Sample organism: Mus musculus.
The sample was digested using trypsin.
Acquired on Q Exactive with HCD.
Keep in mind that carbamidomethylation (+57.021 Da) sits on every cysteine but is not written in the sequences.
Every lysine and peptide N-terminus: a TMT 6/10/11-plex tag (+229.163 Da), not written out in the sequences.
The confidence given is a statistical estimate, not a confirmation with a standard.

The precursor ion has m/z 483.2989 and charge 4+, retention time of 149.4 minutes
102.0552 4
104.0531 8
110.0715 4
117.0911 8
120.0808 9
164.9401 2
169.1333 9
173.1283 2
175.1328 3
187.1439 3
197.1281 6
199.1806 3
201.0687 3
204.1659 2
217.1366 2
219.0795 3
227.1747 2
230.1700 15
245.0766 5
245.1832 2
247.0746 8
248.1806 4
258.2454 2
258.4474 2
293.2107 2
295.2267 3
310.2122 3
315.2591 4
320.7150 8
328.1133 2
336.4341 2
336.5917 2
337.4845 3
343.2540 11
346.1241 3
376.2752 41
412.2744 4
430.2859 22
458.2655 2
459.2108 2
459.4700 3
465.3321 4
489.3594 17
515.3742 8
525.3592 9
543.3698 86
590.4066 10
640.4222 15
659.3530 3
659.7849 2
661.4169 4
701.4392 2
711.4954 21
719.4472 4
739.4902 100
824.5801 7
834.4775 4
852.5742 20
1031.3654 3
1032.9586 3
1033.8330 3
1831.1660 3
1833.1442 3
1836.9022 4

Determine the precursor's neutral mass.
It comes to 1929.166 Da, via (m/z − 1.00728) × 4.

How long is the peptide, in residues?
It contains 13 residues.

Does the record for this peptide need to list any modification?
No.

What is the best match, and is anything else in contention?
ISLPVILMDETLK
Certainty: 0.99

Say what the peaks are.
376.2752 (y_1); 489.3594 (y_2); 245.1832 (y_2 2+); 590.4066 (y_3); 719.4472 (y_4); 834.4775 (y_5); 343.2540 (b_1); 430.2859 (b_2); 543.3698 (b_3); 640.4222 (b_4); 739.4902 (b_5); 852.5742 (b_6); 701.4392 (y_4-H2O); 412.2744 (b_2-H2O); 525.3592 (b_3-H2O); 315.2591 (a_1); 515.3742 (a_3); 711.4954 (a_5); 824.5801 (a_6); 169.1333 (internal PV-CO); 197.1281 (internal PV); 199.1806 (internal IL-CO); 219.0795 (internal MD-CO); 227.1747 (internal IL); 245.0766 (internal DE); 247.0746 (internal MD); 310.2122 (internal LPV); 328.1133 (internal DET-H2O); 346.1241 (internal DET); 459.2108 (internal DETL); 102.0552 (immonium E); 104.0531 (immonium M); 230.1700 (tag ion)